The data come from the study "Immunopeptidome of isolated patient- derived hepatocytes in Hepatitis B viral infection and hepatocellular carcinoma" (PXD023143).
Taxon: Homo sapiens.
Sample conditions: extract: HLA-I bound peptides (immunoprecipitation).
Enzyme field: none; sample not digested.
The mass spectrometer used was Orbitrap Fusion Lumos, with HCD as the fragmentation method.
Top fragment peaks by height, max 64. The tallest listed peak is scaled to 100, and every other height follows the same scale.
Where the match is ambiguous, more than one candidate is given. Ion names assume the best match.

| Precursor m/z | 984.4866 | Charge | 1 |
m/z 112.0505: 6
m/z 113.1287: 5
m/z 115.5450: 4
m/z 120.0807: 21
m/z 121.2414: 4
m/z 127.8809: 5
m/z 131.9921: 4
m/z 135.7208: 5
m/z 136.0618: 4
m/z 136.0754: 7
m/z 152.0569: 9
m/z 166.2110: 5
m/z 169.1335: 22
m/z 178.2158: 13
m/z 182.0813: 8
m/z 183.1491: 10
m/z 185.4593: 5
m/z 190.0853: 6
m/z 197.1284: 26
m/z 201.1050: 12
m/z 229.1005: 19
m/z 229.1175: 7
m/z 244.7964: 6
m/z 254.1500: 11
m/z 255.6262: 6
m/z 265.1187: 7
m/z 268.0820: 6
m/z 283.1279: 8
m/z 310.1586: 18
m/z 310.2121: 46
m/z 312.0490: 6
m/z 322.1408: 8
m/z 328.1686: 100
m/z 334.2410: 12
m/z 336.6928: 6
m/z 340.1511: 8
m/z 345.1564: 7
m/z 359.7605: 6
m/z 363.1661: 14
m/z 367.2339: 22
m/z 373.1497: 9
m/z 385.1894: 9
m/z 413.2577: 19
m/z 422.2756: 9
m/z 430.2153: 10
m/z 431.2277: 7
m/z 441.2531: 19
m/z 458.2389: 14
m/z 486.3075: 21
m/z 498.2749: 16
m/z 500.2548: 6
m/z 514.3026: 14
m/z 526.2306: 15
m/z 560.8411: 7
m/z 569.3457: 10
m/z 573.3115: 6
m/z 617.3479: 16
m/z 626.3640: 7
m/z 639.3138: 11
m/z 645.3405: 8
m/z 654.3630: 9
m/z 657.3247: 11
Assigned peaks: y1 +Y 182.0813; y2 +T 283.1279; y3 +G 340.1511; y6 +LGF 657.3247; b2 +MP 229.1005; b3 +V 328.1686; b4 +L 441.2531; b5 +G 498.2749; b6 +F 645.3405; y2-H2O 265.1187; y3-H2O 322.1408; y5-H2O 526.2306; y6-H2O 639.3138; a2 201.1050; a4 413.2577; a6 617.3479; PVL internal 310.2121; GFGT internal 363.1661; PVLG internal 367.2339; PVLGF internal 514.3026; imm F 120.0807; imm Y 136.0754
Assignment: MPVLGFGTY - 99%
Mods: none
Calculated mass: 983.4786 Da
Intensity explained: 54%
Bond coverage: 7 of 8
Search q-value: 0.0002
Observed mass: 983.479 Da